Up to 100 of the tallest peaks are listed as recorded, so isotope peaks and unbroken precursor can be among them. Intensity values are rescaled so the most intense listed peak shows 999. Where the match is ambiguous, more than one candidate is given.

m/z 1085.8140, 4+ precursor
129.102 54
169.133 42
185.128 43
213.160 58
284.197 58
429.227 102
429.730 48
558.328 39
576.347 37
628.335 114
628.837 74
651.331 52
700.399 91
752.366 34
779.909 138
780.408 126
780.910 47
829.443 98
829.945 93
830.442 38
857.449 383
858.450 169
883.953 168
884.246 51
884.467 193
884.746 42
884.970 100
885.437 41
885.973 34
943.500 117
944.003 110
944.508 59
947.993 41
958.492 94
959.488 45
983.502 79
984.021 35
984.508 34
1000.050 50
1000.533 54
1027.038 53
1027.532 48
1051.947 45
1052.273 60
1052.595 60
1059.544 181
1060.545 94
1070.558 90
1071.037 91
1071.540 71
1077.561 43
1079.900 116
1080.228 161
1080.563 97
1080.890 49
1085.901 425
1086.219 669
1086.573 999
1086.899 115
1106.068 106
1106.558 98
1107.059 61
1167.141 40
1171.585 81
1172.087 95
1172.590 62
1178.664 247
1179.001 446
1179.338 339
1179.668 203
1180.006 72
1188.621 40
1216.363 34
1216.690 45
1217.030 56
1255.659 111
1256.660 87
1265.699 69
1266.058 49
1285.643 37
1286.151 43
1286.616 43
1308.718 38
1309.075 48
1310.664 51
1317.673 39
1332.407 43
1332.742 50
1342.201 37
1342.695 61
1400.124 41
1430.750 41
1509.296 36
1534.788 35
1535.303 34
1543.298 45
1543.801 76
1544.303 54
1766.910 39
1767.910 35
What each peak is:
857.449,y8
429.227,y8(2+)
958.492,y9 +T
1059.544,y10 +T
1255.659,y12 +PV
628.335,y12(2+)
1766.910,y17
883.953,y17(2+)
947.993,y18(2+) +K
983.502,y19(2+) +A
1027.038,y20(2+) +S
1070.558,y21(2+) +S
1106.068,y22(2+) +A
1171.585,y23(2+) +M
1285.643,y25(2+) +DL
1342.201,y26(2+) +L
213.160,b2 +VL
576.347,b5 +VTY
1188.621,b10
1317.673,b11 +E
1430.750,b12 +L
779.909,b13(2+) +Q
829.443,b14(2+) +V
943.500,b16(2+) +LD
1000.050,b17(2+) +L
1543.298,b28(2+)
558.328,b5-H2O
1534.788,b28-NH3(2+)
429.730,y8(2+) iso1
628.837,y12(2+) iso1
780.408,b13(2+) iso1
780.910,b13(2+) iso2
829.945,b14(2+) iso1
830.442,b14(2+) iso2
858.450,y8 iso1
944.003,b16(2+) iso1
944.508,b16(2+) iso2
959.488,y9 iso1
1027.532,y20(2+) iso1
1060.545,y10 iso1
1172.087,y23(2+) iso1
1172.590,y23(2+) iso2
1256.660,y12 iso1
1286.151,y25(2+) iso1
1342.695,y26(2+) iso1
1535.303,b28-NH3(2+) iso1
1543.801,b28(2+) iso1
1544.303,b28(2+) iso2
1767.910,y17 iso1
ID: VLVTYPTREEELQVLDLMASSAKPPETSPVTTPEQVAASR (0.99)
Calculated monoisotopic mass: 4339.2257 Da | Error: +0.3 ppm | Share of listed intensity explained: 39% | From protein: ATPase associated with various cellular activities AAA_3 (Amuc_1781, B2UMP3) | Protein positions: 179-218 | Neutral mass: 4339.227 Da

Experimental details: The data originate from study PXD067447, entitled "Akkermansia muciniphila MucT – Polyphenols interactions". Material from Akkermansia muciniphila ATCC BAA-835 was analysed. Sample conditions: strain: MucT (ATCC BAA-835); material: cells; medium: basal medium; treatment: vehicle control; time: 12 h. Digestion protease: trypsin. Acquired on Orbitrap Exploris 480 with HCD.